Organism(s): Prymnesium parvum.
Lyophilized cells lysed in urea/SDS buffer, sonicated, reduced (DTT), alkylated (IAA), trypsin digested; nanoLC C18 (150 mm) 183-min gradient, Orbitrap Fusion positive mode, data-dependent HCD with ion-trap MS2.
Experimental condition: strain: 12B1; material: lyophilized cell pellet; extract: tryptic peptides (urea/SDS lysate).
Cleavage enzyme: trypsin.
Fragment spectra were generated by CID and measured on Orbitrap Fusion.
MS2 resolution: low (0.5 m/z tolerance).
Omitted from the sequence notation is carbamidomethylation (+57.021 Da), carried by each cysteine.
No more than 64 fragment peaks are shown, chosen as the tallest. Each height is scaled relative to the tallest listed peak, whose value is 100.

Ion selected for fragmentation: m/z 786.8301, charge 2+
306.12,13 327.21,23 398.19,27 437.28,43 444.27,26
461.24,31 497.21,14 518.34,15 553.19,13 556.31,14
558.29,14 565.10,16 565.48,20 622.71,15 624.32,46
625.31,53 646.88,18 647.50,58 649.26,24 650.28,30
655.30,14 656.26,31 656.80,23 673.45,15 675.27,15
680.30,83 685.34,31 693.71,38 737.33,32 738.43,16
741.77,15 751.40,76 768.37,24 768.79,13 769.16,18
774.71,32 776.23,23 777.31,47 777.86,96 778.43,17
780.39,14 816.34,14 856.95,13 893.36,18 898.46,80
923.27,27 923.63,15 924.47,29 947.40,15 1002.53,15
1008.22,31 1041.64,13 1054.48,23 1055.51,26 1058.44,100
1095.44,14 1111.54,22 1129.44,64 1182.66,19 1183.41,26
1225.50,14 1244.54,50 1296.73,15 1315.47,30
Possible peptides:
* VSAADACFADQMMR 99%
Mods: only the fixed ones
Formula: C63H101N19O22S3
Calculated monoisotopic mass: 1571.6531 Da
Precursor mass error: -4.7 ppm
Matched intensity: 44%
Bonds covered: 11 of 13
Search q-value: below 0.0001
Precursor neutral mass: 1571.646 Da
Order not shown by the fragments: D10-Q11, M13-R14
Assigned peaks: 306.12: y2, 437.28: y3, 680.30: y5, 751.40: y6, 898.46: y7, 1058.44: y8, 1129.44: y9, 565.48: y9²⁺, 1244.54: y10, 622.71: y10²⁺, 1315.47: y11, 693.71: y12²⁺, 737.33: y13²⁺, 444.27: b5, 675.27: b7, 893.36: b9, 497.21: b6-H2O, 777.86: precursor-H2O²⁺